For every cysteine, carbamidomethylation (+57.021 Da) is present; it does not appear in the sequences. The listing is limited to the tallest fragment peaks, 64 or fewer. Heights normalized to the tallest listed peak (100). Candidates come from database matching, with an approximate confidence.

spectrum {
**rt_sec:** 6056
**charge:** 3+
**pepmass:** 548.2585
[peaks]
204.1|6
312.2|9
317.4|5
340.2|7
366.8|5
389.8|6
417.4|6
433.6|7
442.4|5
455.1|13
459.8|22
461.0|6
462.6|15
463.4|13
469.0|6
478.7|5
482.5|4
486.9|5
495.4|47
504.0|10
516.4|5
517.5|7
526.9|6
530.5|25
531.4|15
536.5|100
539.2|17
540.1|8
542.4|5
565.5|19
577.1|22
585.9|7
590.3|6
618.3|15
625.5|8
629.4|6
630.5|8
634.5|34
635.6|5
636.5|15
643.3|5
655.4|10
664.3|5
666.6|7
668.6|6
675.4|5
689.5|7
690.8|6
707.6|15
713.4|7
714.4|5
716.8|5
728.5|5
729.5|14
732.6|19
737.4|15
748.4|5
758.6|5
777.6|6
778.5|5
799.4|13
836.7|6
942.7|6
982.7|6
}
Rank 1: EDIDYAAQTAAEAFK [99%]
Chemical formula: C72H107N17O27 | Precursor mass error: +0.9 ppm | From protein: Malonate-semialdehyde dehydrogenase (iolA, P42412) | Residues: 44-58 | Species: Bacillus subtilis | Measured neutral mass: 1641.754 Da | Residues whose order the peaks leave open: E1-D4, Y5-A6, T9-A10, A11-K15
Explained peaks: [(433.6, "y8²⁺"), (469.0, "y9²⁺"), (495.4, "b9-H2O²⁺ or y10-H2O²⁺"), (565.5, "y5"), (577.1, "y11-H2O²⁺"), (585.9, "y11²⁺"), (618.3, "b5-H2O or y6-H2O"), (634.5, "y12-H2O²⁺"), (636.5, "y6 or b5"), (689.5, "b6-H2O"), (707.6, "b6"), (737.4, "y7")]

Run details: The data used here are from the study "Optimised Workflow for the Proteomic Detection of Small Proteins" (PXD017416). The sample analysed here came from Bacillus subtilis subsp. subtilis str. 168. Proteins were proteolysed with trypsin. Peptides were fragmented with CID. Fragments were measured at unit resolution, so match them within 0.5 m/z.